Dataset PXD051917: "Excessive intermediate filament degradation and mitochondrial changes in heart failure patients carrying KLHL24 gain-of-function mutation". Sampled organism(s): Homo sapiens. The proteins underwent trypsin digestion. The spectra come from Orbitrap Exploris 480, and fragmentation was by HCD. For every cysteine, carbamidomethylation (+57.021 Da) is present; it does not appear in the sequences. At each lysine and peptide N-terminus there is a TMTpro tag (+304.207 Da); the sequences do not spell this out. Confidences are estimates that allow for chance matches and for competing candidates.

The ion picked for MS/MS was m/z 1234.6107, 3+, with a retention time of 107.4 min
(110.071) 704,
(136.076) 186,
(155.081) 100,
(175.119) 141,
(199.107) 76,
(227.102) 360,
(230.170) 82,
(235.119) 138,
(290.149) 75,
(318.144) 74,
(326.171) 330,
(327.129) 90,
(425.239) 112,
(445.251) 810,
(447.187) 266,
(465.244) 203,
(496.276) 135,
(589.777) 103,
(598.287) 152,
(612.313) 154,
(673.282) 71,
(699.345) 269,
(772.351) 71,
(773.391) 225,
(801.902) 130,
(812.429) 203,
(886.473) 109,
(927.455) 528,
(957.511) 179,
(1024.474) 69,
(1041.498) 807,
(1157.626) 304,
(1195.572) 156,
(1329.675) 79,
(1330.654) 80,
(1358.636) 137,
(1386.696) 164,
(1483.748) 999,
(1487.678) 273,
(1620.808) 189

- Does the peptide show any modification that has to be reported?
  Nope.

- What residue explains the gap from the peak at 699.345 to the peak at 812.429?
  For a gap of 113.084, the match is leucine or isoleucine (L/I), with residue mass 113.084.

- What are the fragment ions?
  y1 +R = 175.119; y4 +GNV = 445.251; y8 = 773.391; y9 +I = 886.473; y10 +A = 957.511; y12 +TV = 1157.626; y14 +GD = 1329.675; y15 +G = 1386.696; y16 +P = 1483.748; y17 +H = 1620.808; b1 +C = 465.244; b2 +F = 612.313; b3 +S = 699.345; b4 +I = 812.429; b5 +D = 927.455; b6 +N = 1041.498; b8 +PG = 1195.572; b9 +Y = 1358.636; b10 +E = 1487.678; y17-H2O++ = 801.902; b6-NH3 = 1024.474; internal PG = 155.081; internal EP-CO = 199.107; internal EP = 227.102; internal HP = 235.119; internal PGY = 318.144; internal PEV = 326.171; internal DNP = 327.129; internal PEVV = 425.239; internal PGYE = 447.187; internal PEVVA = 496.276; internal PGYEPE = 673.282; Imm-H = 110.071; Imm-Y = 136.076

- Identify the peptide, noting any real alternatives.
  CFSIDNPGYEPEVVAVHPGGDTVAIGGVDGNVR
Confidence in the match: high